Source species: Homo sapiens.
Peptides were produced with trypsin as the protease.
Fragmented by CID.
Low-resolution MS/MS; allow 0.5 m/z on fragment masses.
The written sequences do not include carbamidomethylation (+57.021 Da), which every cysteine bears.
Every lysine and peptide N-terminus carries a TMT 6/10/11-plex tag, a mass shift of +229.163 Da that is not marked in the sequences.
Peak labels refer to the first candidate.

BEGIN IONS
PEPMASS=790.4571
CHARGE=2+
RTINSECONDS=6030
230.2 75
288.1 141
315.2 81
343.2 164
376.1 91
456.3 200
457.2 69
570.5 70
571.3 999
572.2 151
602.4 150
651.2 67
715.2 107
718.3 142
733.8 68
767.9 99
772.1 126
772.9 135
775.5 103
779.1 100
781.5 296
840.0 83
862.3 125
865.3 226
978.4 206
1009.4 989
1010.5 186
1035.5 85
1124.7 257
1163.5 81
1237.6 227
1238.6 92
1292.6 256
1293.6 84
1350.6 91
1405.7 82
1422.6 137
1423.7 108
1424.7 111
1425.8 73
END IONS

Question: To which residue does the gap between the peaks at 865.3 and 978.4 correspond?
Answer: Difference 113.1, in line with leucine or isoleucine (L/I) (residue mass 113.1).

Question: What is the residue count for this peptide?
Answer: 11 amino acid residues.

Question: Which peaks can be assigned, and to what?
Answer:
288.1 → y2
315.2 → a1
343.2 → b1
456.3 → b2
457.2 → b2 iso1
571.3 → b3
572.2 → b3 iso1
602.4 → y5
715.2 → y6
718.3 → b4
781.5 → precursor-H2O++
862.3 → y7
865.3 → b5
978.4 → b6
1009.4 → y8
1010.5 → y8 iso1
1035.5 → b7
1124.7 → y9
1163.5 → b8
1237.6 → y10
1238.6 → y10 iso1
1292.6 → b9
1293.6 → b9 iso1
1405.7 → b10

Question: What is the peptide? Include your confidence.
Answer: LLDFFLGQEIR (very high)

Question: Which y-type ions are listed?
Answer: y2, y5, y6, y7, y8, y9 and y10.